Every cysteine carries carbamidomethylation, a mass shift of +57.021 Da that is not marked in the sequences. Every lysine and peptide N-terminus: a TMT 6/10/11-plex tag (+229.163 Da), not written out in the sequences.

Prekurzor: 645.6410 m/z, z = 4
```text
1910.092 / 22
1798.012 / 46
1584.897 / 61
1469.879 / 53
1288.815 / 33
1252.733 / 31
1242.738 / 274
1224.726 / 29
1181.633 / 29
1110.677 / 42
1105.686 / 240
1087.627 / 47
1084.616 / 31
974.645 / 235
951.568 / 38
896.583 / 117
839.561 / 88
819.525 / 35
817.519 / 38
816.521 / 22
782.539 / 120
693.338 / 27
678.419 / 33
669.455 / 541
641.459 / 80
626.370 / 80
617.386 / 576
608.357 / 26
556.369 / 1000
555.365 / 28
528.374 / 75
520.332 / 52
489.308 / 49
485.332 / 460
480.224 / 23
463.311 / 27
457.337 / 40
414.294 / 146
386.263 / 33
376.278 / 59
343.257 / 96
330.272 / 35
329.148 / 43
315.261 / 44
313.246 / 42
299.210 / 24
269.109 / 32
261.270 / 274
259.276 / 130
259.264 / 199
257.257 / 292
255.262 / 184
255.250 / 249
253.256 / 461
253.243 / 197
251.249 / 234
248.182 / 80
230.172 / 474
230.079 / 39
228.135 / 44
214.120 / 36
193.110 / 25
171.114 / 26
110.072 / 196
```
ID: LAAAILGGVDNIHMKPGSK, probability 0.99
Error: +4.3 ppm | Matched intensity: 66% | Bond coverage: 18 of 18 | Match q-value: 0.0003 | Source protein: rRNA 2'-O-methyltransferase fibrillarin (MGAL_10B073723, A0A8B6ENU1) | Location: 139-157 | Precursor neutral mass: 2578.535 Da | Order taken from the database: none
Identified fragments: imm. H (110.072) | LG internal (171.114) | AAA internal (214.120) | NI internal (228.135) | DN internal (230.079) | cleaved tag (230.172) | HM internal (269.109) | a1+ (315.261) | VDN internal (329.148) | b1+ (343.257) | y1+ (376.278) | b2+ (414.294) | a3+ (457.337) | y2+ (463.311) | DNIH internal (480.224) | b3+ (485.332) | MK internal (489.308) | y3+ (520.332) | a4+ (528.374) | b4+ (556.369) | y4+ (617.386) | HMK internal (626.370) | a5+ (641.459) | b5+ (669.455) | y8++ (678.419) | b6+ (782.539) | b7+ (839.561) | b8+ (896.583) | y5+ (974.645) | y6+ (1105.686) | b10+ (1110.677) | b11+ (1224.726) | y7+ (1242.738) | y9+ (1469.879) | y10+ (1584.897) | y13+ (1798.012)

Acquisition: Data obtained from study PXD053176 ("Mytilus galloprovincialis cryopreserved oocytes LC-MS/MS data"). Source species: Mytilus galloprovincialis. Sample details: material: oocytes; multiplexed conditions: seawater control, DMSO 1.5 M, ethylene glycol 1.5 M, each cryoprotectant with flash freezing or monitored slow freezing; fraction: 8. The digesting enzyme was trypsin. Note that the instrument was LTQ Orbitrap Elite.